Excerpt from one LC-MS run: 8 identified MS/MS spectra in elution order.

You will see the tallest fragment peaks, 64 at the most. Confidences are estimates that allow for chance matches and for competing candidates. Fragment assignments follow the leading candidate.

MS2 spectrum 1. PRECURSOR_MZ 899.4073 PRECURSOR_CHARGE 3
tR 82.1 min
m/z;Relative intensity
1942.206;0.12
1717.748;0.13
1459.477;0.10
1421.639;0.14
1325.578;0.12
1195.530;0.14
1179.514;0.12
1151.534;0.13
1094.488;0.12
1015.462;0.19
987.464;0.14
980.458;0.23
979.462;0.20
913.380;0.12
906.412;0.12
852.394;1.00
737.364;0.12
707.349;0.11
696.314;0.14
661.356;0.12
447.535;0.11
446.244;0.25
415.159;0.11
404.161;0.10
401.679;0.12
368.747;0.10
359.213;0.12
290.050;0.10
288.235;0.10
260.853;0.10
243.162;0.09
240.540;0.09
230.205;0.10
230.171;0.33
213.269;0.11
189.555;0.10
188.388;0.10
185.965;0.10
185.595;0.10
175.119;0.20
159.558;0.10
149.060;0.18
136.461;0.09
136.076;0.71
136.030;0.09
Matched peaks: 175.119 (y1 +R); 707.349 (y7); 979.462 (y10 +GNT); 1094.488 (y11 +N(+0.98)); 1195.530 (y12 +T); 1421.639 (y14 +PE); 359.213 (b1 +(+229.16)-E); 446.244 (b2 +S); 737.364 (b4 +YQ); 852.394 (b5 +D); 1015.462 (b6 +Y); 1717.748 (b12); 987.464 (a6); 136.076 (imm Y); 230.171 (whole tag); 980.458 (y10 iso1)
Matches:
#1 (+229.16)-ESYQDYYPPETN(+0.98)GNTGGASPYR: confident
Theoretical neutral mass: 2695.1877 Da
Error: +4.6 ppm

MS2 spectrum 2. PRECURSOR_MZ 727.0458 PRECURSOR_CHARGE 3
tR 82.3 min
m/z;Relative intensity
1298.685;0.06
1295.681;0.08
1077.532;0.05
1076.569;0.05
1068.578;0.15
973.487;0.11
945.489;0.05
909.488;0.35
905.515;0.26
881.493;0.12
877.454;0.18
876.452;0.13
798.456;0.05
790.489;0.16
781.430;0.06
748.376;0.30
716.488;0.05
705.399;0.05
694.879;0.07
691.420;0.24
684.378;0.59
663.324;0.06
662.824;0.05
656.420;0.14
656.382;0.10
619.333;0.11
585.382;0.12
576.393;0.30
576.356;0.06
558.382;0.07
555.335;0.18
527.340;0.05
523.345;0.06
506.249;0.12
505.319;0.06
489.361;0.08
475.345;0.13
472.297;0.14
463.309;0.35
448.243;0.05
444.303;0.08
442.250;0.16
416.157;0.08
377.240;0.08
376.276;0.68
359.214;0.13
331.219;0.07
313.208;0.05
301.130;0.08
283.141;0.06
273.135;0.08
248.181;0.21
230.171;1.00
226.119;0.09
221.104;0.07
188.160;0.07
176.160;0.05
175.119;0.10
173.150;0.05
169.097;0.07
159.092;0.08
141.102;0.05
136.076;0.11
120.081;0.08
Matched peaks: 376.276 (y1 +K(+229.16)); 463.309 (y2 +S); 576.393 (y3 +I); 691.420 (y4 +D); 790.489 (y5 +V); 905.515 (y6 +D); 1068.578 (y7 +Y); 506.249 (b2 +(+229.16)-M(+15.99)E); 619.333 (b3 +L); 748.376 (b4 +E); 973.487 (b6 +PQ); 558.382 (y3-H2O); 442.250 (b2-CH4SO); 555.335 (b3-CH4SO); 684.378 (b4-CH4SO); 781.430 (b5-CH4SO); 909.488 (b6-CH4SO); 945.489 (a6); 416.157 (int. HYD); 136.076 (imm Y); 230.171 (whole tag)
Matches:
#1 (+229.16)-M(+15.99)ELEPQHYDVDISK(+229.16) selected as M+1: confident
Theoretical neutral mass: 2177.1080 Da

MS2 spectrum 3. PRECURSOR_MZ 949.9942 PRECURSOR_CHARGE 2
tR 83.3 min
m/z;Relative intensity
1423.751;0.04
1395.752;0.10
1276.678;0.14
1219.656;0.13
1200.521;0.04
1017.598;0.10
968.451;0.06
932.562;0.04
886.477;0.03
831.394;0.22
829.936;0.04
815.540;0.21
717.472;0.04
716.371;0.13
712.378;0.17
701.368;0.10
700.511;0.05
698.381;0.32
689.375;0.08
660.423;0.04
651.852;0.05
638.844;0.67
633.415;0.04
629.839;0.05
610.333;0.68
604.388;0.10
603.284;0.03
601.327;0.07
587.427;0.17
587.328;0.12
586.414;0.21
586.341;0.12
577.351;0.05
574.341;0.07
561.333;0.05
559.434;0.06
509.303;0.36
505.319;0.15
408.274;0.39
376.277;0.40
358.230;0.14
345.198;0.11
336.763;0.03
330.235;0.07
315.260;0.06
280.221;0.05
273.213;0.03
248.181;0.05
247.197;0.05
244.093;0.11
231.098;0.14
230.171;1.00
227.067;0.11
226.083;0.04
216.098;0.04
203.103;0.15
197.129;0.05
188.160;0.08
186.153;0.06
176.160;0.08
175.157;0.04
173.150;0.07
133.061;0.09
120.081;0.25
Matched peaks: 133.061 (y1 +N); 587.427 (b1 +(+229.16)-K(+229.16)); 700.511 (b2 +I); 815.540 (b3 +D); 1017.598 (b5 +SD); 1219.656 (b7 +SD); 610.333 (b7++); 1276.678 (b8 +G); 638.844 (b8++); 1423.751 (b9 +F); 712.378 (b9++); 244.093 (y2-H2O); 601.327 (b7-H2O++); 629.839 (b8-H2O++); 559.434 (a1); 1395.752 (a9); 120.081 (imm F); 230.171 (whole tag)
Matches:
#1 (+229.16)-K(+229.16)IDSDSDGFLTEN: confident
Theoretical neutral mass: 1897.9675 Da
Error: +3.3 ppm

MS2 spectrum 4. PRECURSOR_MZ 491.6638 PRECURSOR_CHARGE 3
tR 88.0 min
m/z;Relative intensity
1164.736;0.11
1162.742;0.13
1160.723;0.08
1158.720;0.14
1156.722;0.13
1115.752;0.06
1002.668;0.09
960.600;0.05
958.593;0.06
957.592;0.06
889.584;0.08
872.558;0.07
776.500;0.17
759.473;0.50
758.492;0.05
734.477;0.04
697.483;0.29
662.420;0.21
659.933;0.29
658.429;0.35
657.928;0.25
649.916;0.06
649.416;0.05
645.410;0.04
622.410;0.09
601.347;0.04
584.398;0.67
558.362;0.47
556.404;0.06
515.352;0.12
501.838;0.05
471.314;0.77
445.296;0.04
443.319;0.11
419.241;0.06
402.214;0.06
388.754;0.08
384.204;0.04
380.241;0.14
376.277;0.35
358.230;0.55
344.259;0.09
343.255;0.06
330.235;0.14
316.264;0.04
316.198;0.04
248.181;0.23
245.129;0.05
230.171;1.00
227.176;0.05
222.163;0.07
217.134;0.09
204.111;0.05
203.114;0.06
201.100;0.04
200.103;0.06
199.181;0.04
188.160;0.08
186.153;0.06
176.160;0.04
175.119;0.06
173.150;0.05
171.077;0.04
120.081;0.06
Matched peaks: 376.277 (y1 +K(+229.16)); 776.500 (y4 +PFR); 388.754 (y4++); 889.584 (y5 +L); 445.296 (y5++); 1002.668 (y6 +L); 501.838 (y6++); 1115.752 (y7 +I); 358.230 (b1 +(+229.16)-Q); 471.314 (b2 +I); 584.398 (b3 +L); 697.483 (b4 +L); 515.352 (y2-NH3); 662.420 (y3-NH3); 758.492 (y4-H2O); 759.473 (y4-NH3); 380.241 (y4-NH3++); 872.558 (y5-NH3); 330.235 (a1); 443.319 (a2); 556.404 (a3); 199.181 (int. IL-CO); 217.134 (int. PF-CO); 227.176 (int. IL); 245.129 (int. PF); 120.081 (imm F); 230.171 (whole tag)
Matches:
#1 (+229.16)-QILLPFRK(+229.16): confident
Theoretical neutral mass: 1471.9644 Da
Error: +3.5 ppm

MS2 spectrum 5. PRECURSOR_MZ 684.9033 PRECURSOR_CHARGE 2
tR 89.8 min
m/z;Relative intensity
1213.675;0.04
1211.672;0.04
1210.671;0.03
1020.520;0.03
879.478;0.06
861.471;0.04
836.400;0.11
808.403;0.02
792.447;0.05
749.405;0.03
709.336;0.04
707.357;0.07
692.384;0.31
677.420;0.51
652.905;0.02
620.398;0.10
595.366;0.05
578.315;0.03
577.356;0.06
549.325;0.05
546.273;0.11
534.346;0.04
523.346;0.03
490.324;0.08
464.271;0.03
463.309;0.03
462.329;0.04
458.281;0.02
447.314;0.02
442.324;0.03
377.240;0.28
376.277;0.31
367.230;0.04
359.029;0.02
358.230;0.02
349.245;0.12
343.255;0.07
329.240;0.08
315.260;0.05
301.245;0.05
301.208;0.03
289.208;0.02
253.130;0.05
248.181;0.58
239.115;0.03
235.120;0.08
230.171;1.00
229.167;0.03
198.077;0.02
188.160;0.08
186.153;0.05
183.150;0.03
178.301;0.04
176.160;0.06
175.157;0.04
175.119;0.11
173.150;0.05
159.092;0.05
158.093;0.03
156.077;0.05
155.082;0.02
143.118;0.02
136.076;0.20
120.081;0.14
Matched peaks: 376.277 (y1 +K(+229.16)); 523.346 (y2 +F); 620.398 (y3 +P); 677.420 (y4 +G); 792.447 (y5 +N(+0.98)); 879.478 (y6 +S); 377.240 (b1 +(+229.16)-F); 490.324 (b2 +I); 577.356 (b3 +S); 692.384 (b4 +N(+0.98)); 749.405 (b5 +G); 861.471 (y6-H2O); 349.245 (a1); 462.329 (a2); 120.081 (imm F); 230.171 (whole tag)
Matches:
#1 (+229.16)-FISN(+0.98)GPFK(+229.16): confident
Theoretical neutral mass: 1367.7855 Da
Error: +4.8 ppm

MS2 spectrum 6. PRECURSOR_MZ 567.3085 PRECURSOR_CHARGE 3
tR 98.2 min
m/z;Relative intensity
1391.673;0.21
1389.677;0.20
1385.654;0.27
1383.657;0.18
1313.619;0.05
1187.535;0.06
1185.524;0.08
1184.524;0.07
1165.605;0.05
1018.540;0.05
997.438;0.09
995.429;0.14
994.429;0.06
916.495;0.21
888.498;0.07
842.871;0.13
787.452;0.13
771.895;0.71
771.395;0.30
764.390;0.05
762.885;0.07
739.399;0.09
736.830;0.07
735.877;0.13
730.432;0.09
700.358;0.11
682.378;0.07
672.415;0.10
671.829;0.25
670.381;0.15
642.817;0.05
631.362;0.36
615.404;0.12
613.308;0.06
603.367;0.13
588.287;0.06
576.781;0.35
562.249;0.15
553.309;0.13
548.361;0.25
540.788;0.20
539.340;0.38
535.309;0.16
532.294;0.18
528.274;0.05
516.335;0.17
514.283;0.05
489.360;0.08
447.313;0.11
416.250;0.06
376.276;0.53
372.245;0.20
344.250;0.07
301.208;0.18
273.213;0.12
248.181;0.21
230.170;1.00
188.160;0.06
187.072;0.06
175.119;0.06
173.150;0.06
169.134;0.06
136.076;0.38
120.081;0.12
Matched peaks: 376.276 (y1 +K(+229.16)); 447.313 (y2 +A); 548.361 (y3 +T); 1018.540 (y7); 1165.605 (y8 +F); 700.358 (y10++ +AY); 301.208 (b1 +(+229.16)-A); 372.245 (b2 +A); 535.309 (b3 +Y); 682.378 (b4 +F); 739.399 (b5 +G); 273.213 (a1); 344.250 (a2); 120.081 (imm F); 136.076 (imm Y); 230.170 (whole tag)
Matches:
#1 (+229.16)-AAYFGIYDTAK(+229.16) with a sodium ion in place of a proton (+21.982 Da) (unlocalised): probable

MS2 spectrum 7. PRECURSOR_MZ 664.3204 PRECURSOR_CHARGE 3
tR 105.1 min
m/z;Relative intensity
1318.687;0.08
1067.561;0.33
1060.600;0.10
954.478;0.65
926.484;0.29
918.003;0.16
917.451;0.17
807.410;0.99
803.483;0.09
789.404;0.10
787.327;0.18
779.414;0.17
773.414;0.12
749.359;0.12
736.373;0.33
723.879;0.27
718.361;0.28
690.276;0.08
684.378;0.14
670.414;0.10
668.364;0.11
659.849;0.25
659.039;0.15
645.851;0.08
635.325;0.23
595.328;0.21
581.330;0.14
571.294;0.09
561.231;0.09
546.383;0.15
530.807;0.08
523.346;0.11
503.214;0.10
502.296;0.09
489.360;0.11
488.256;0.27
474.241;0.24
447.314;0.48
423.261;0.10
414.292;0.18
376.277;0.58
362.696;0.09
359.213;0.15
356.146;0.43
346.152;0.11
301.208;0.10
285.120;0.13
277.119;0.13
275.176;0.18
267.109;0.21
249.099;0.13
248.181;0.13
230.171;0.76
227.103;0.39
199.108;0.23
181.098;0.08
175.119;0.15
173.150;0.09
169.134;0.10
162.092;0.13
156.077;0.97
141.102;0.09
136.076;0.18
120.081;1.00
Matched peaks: 156.077 (y1 +H); 285.120 (y2 +E); 561.231 (y4 +EF); 690.276 (y5 +E); 787.327 (y6 +P); 359.213 (b1 +(+229.16)-E); 488.256 (b2 +E); 635.325 (b3 +F); 736.373 (b4 +T); 807.410 (b5 +A); 954.478 (b6 +F); 1067.561 (b7 +L); 267.109 (y2-H2O); 718.361 (b4-H2O); 789.404 (b5-H2O); 779.414 (a5); 926.484 (a6); 199.108 (int. PE-CO); 227.103 (int. PE); 277.119 (int. EF); 356.146 (int. PEE); 503.214 (int. PEEF); 120.081 (imm F); 230.171 (whole tag)
Matches:
#1 (+229.16)-EEFTAFLHPEEFEH: confident
Theoretical neutral mass: 1989.9311 Da
Error: +4.1 ppm

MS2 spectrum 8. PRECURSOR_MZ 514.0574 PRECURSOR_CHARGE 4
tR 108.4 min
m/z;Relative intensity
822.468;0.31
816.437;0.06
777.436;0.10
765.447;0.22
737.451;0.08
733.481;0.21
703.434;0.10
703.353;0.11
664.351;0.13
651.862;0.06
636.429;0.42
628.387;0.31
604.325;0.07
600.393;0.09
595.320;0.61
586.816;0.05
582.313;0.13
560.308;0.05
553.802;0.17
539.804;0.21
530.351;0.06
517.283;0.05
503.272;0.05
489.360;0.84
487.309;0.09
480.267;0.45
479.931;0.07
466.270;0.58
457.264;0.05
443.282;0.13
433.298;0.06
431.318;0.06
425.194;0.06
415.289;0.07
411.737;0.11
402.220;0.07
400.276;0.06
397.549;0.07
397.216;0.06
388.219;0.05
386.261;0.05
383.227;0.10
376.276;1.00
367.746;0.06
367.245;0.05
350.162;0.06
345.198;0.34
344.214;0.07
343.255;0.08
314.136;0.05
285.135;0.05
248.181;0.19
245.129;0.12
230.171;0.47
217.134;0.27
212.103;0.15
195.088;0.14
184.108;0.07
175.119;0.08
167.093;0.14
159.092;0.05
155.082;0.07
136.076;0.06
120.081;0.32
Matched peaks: 376.276 (y1 +K(+229.16)); 489.360 (y2 +L); 636.429 (y3 +F); 733.481 (y4 +P); 367.245 (y4++); 345.198 (b1 +(+229.16)-N(+0.98)); 402.220 (b2 +G); 628.387 (b4 +LL); 765.447 (b5 +H); 383.227 (b5++); 822.468 (b6 +G); 411.737 (b6++); 480.267 (b7++ +H); 553.802 (b8++ +F); 604.325 (b9++ +T); 595.320 (b9-H2O++); 651.862 (b10-H2O++); 487.309 (a3); 600.393 (a4); 737.451 (a5); 167.093 (int. HG-CO); 195.088 (int. HG); 217.134 (int. PF-CO); 245.129 (int. PF); 285.135 (int. HF); 120.081 (imm F); 230.171 (whole tag)
Matches:
#1 (+229.16)-N(+0.98)GLLHGHFTLPFLK(+229.16): confident
Theoretical neutral mass: 2052.1926 Da
Error: +3.8 ppm

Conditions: Biological source: Mus musculus. Sample conditions: material: spinal cord, Triton X-100 insoluble fraction; extract: 0.5% Triton X-100 insoluble fraction. The proteins had been digested by trypsin. Spectrometer: Orbitrap Fusion Lumos.